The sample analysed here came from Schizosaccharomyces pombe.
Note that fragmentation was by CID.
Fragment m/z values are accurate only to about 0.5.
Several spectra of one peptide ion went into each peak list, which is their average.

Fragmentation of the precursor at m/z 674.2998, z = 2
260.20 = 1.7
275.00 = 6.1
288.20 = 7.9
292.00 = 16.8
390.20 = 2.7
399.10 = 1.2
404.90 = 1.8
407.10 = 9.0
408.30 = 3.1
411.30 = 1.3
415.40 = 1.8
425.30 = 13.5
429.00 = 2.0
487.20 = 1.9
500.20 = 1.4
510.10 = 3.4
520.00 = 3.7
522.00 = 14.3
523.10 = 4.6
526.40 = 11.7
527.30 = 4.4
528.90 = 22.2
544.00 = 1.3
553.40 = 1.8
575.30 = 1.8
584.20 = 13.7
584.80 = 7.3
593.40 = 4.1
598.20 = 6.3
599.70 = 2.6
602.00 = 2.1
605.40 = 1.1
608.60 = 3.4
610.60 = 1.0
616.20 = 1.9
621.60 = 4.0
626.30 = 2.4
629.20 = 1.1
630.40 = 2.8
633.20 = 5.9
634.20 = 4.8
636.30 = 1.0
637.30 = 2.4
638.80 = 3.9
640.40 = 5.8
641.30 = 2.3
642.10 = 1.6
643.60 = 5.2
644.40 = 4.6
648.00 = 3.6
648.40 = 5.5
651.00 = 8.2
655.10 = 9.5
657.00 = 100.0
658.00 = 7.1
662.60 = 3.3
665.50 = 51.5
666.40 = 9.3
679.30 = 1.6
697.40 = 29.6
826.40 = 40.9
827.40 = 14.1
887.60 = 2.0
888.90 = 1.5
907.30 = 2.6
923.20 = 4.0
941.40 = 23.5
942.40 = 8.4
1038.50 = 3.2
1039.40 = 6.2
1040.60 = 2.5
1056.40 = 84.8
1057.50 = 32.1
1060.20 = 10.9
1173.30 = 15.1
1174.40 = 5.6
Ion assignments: 288.20 = y2 +LR | 425.30 = y3 +H | 526.40 = y4 +T | 640.40 = y5 +N | 697.40 = y6 +G | 826.40 = y7 +E | 941.40 = y8 +D | 1056.40 = y9 +D | 528.90 = y9(2+) | 292.00 = b2 +YQ | 407.10 = b3 +D | 522.00 = b4 +D | 651.00 = b5 +E | 923.20 = b8 +GNT | 1060.20 = b9 +H | 1173.30 = b10 +L | 1038.50 = y9-H2O | 1039.40 = y9-NH3 | 275.00 = b2-NH3 | 390.20 = b3-NH3 | 633.20 = b5-H2O | 665.50 = precursor-H2O(2+) | 523.10 = b4+i | 527.30 = y4+i | 641.30 = y5+i | 827.40 = y7+i | 942.40 = y8+i | 1040.60 = y9-NH3+i | 1057.50 = y9+i | 1174.40 = b10+i
Assignment: YQDDEGNTHLR, confident
Modified residues: none
Calculated mass: 1346.5851 Da
Residues the ladder does not order: Y1-Q2